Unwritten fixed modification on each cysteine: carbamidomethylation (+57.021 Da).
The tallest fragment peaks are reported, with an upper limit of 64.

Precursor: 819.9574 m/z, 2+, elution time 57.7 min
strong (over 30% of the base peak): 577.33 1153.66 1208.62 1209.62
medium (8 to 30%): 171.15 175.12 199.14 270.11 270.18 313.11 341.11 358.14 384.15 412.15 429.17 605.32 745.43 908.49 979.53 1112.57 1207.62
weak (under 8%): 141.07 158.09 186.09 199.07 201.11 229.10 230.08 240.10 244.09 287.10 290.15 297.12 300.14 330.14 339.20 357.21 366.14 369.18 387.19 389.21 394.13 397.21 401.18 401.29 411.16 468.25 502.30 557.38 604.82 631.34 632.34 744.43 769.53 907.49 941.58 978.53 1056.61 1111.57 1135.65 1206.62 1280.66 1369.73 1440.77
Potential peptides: {"VVASEPN(+0.98)GDLVGVLIR": "99%"}
Modified residues: deamidation on N7; Calculated mass: 1637.8988 Da; Error: +0.9 ppm; Explained intensity: 33%; Protein: Transporter substrate-binding domain-containing protein (GPY51_10260, A0A6L9JN91); Location: 205-220; Organism: Photorhabdus laumondii; Order not shown by the fragments: G8-D9, L10-V11, G12-V13
Explained peaks: 158.09 y1-NH3; 171.15 a2; 175.12 y1; 199.14 b2; 270.11 internal PN(+0.98)G; 270.18 b3; 339.20 b4-H2O; 357.21 b4; 387.19 internal VASE; 401.29 y3; 468.25 b5-H2O; 557.38 y5; 577.33 y11++; 769.53 y7; 941.58 y9; 1056.61 y10; 1135.65 y11-H2O; 1153.66 y11; 1369.73 y13; 1440.77 y14

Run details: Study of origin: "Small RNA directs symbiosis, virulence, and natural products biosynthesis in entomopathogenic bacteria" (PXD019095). Sample species: Photorhabdus laumondii. Digestion: trypsin. The mass spectrometer was Q Exactive.